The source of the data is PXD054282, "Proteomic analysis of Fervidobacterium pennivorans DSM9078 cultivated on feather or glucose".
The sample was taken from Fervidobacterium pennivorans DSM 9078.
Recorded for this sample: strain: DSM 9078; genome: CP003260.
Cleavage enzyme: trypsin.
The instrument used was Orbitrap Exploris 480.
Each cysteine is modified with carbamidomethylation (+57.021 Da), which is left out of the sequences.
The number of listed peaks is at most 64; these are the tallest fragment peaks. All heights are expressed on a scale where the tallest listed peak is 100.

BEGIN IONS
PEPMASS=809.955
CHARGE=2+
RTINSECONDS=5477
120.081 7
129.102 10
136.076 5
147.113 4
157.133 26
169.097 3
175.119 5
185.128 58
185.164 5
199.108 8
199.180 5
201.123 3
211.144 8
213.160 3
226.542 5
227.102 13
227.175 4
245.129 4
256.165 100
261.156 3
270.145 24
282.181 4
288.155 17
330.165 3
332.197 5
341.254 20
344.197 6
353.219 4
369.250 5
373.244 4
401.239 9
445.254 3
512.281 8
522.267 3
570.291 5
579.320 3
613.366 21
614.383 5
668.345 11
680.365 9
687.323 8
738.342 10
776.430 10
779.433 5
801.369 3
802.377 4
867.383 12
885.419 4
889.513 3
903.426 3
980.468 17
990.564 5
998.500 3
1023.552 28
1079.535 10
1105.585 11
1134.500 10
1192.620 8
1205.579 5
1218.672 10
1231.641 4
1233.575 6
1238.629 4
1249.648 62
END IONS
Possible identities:
  SSLIIDTLYPAIANK - 99%
Formula: C74H123N17O23 | Calculated monoisotopic mass: 1617.8978 Da | Explained intensity: 20% | Neutral mass: 1617.895 Da | Residues the ladder does not order: S1-L3, P10-A13
Annotation:
129.102 y1-18
136.076 imm. Y
147.113 y1
261.156 y2
270.145 b3-18
288.155 b3
373.244 a4
401.239 b4
613.366 y6
776.430 y7
889.513 y8
990.564 y9
1105.585 y10
1218.672 y11
Probable co-eluting peptide: GRDGFVMGEGAGVLVLESEEFAR (3+), giving y1 175.119, y4 522.267, y6 738.342, y7 867.383, y8 980.468, y9 1079.535, b12 1134.500, y10 1192.620, b13 1233.575